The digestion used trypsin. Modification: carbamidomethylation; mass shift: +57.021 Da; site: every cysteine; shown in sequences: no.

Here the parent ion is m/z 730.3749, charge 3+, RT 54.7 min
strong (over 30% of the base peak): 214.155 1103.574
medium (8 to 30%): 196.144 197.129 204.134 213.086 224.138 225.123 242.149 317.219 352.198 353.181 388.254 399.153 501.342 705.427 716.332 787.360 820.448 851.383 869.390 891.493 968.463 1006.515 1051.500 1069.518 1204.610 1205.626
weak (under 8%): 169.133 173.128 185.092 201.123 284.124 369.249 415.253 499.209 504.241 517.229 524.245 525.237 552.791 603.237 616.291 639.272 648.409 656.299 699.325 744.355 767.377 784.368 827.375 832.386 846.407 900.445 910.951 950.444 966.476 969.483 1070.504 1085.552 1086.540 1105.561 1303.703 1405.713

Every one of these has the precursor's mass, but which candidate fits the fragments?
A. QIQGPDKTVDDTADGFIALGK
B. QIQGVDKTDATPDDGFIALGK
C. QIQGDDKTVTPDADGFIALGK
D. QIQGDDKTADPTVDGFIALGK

Answer: C
Ion matches (b and y): 9 for A, 9 for B, 14 for C and 9 for D.

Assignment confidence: near certain
Identified fragments: 173.13 internal TV-CO | 185.09 internal PD-CO | 201.12 internal TV | 204.13 y2 | 213.09 internal PD | 214.16 a2 | 224.14 b2-H2O | 225.12 b2-NH3 | 242.15 b2 | 284.12 internal PDA | 317.22 y3 | 352.20 b3-H2O | 353.18 b3-NH3 | 388.25 y4 | 399.15 internal PDAD | 501.34 y5 | 524.25 b5-H2O | 525.24 b5-NH3 | 603.24 internal PDADGF | 639.27 b6-H2O | 648.41 y6 | 705.43 y7 | 767.38 b7-H2O | 820.45 y8 | 869.39 b8-NH3 | 891.49 y9 | 968.46 b9-NH3 | 1006.52 y10 | 1069.52 b10-NH3 | 1085.55 y11-H2O | 1086.54 b10 | 1103.57 y11 | 1204.61 y12 | 1303.70 y13